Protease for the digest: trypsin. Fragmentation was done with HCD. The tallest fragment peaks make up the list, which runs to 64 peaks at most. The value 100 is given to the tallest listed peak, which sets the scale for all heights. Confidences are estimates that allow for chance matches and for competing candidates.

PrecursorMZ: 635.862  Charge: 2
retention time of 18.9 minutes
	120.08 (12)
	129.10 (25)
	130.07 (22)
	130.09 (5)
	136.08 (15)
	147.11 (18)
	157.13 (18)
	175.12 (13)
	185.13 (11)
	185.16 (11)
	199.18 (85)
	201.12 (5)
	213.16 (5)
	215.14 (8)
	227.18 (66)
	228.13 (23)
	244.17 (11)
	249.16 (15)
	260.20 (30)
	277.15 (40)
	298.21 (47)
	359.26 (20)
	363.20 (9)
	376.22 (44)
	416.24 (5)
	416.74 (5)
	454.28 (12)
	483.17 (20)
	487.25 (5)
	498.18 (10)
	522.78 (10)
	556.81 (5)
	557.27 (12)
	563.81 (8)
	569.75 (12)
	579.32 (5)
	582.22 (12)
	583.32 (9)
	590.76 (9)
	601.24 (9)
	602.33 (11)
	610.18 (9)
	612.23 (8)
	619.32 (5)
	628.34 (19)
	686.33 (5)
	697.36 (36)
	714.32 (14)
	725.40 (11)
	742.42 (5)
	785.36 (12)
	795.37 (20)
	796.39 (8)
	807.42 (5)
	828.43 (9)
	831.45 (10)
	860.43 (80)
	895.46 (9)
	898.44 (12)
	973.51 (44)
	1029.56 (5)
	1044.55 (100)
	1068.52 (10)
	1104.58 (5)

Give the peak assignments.
1044.55: y9, 199.18: a2, 860.43: y7, 227.18: b2, 298.21: b3, 973.51: y8, 277.15: int. LY, 697.36: y6, 260.20: y2, 129.10: y1-H2O, 147.11: y1, 157.13: int. LA-CO, 249.16: int. LY-CO, 136.08: Imm-Y, 454.28: y4, 185.13: int. LA, 522.78: y9²⁺, 583.32: y5, 579.32: y10²⁺, 487.25: y8²⁺, 130.09: y1-NH3

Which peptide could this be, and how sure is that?
1. LLALYNQ(+0.98)GHIK, 0.95

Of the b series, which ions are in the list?
b2 and b3.

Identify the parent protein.
Synaptic vesicle membrane protein VAT-1 homolog (VAT1, Q99536), residues 345 to 355.

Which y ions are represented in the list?
y1, y2, y4, y5, y6, y7, y8, y9 and y10.

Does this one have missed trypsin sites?
No site was missed.